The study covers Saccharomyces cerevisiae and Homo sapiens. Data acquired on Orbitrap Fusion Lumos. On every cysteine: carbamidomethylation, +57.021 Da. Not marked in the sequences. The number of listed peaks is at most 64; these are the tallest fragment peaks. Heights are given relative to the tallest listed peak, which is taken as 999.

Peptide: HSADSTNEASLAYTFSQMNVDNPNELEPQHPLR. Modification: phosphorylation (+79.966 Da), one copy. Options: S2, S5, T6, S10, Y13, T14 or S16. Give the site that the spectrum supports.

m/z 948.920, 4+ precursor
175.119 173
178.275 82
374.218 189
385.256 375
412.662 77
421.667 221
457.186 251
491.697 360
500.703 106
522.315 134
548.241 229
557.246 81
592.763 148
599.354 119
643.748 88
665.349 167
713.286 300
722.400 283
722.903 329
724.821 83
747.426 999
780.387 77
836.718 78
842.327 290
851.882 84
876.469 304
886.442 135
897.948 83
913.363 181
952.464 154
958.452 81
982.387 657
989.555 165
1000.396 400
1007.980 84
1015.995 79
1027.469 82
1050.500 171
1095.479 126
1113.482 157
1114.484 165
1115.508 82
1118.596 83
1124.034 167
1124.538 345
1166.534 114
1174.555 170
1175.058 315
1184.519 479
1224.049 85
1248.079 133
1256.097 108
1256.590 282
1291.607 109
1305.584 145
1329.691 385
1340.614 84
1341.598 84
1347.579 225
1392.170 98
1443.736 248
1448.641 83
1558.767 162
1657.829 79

Localization to S16 is in line with b14++ at 724.821 and b14 at 1448.641; localization to T14 is not. A fit to b14++ at 724.821, b13 at 1347.579 and b14 at 1448.641 is obtained with S16 and not with Y13. The ions b10 at 1000.396, b12 at 1184.519 and b13 at 1347.579 fit S16 and not S10. HSADSTNEASLAYTFS(+79.97)QMNVDNPNELEPQHPLR, with S16 as the site.

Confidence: firm
Peak assignments: 175.119 -> y1, 374.218 -> y6++, 385.256 -> y3, 412.662 -> b8-H2O++, 421.667 -> b8++, 457.186 -> b9++, 491.697 -> b10-H2O++, 500.703 -> b10++, 522.315 -> y4, 548.241 -> b11-H2O++, 557.246 -> b11++, 592.763 -> b12++, 665.349 -> y11++, 713.286 -> b7, 724.821 -> b14++, 747.426 -> y6, 842.327 -> b8, 876.469 -> y7, 886.442 -> y15++, 913.363 -> b9, 982.387 -> b10-H2O, 989.555 -> y8, 1000.396 -> b10, 1015.995 -> y17++, 1027.469 -> y26+++, 1050.500 -> y18-H3PO4++, 1095.479 -> b11-H2O, 1113.482 -> b11, 1114.484 -> b11 isotope, 1118.596 -> y9, 1124.034 -> y19-H3PO4++, 1124.538 -> y19-H3PO4++ isotope, 1174.555 -> y20-H3PO4++, 1175.058 -> y20-H3PO4++ isotope, 1184.519 -> b12, 1256.097 -> y21-H3PO4++, 1256.590 -> y21-H3PO4++ isotope, 1291.607 -> y22-H3PO4++, 1329.691 -> y11, 1347.579 -> b13, 1443.736 -> y12, 1448.641 -> b14, 1558.767 -> y13, 1657.829 -> y14